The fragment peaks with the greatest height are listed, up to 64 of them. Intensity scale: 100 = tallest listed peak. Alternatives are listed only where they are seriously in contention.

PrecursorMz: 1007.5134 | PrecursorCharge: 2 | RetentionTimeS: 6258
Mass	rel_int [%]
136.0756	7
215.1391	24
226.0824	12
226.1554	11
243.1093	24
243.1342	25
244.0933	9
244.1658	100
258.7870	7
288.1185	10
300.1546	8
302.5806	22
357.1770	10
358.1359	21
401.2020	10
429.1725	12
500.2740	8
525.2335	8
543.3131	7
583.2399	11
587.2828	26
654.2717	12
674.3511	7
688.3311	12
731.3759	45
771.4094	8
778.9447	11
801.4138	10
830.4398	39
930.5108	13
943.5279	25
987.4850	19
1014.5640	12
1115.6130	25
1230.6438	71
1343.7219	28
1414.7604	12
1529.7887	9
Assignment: LENQDAIDTAIVGMLADPK [secure, 99%]
Elemental formula: C86H144N22O31S | Calculated monoisotopic mass: 2013.0089 Da | Precursor mass error: +1.7 ppm | Share of listed intensity explained: 79% | Backbone bonds with an ion: 14 of 18 | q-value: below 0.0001 | Precursor neutral mass: 2013.012 Da | Order taken from the database: L1-E2, L15-D17, P18-K19
Matched peaks:
* 215.1391 = a2
* 226.0824 = EN-H2O internal
* 226.1554 = y2-H2O
* 243.1093 = NQ internal
* 243.1342 = b2
* 244.0933 = EN internal
* 244.1658 = y2
* 288.1185 = DTA internal
* 300.1546 = DAI internal
* 357.1770 = b3
* 358.1359 = NQD internal
* 401.2020 = AIDT internal
* 429.1725 = NQDA internal
* 543.3131 = y5
* 583.2399 = b5-NH3
* 654.2717 = b6-NH3
* 674.3511 = y6
* 731.3759 = y7
* 830.4398 = y8
* 943.5279 = y9
* 1014.5640 = y10
* 1115.6130 = y11
* 1230.6438 = y12
* 1343.7219 = y13
* 1414.7604 = y14
* 1529.7887 = y15

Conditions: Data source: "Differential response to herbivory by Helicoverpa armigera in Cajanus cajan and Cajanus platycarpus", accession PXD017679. Sample origin: Cajanus cajan. Recorded for this sample: material: leaf. Proteolysis was carried out with trypsin. Instrument = Q Exactive HF.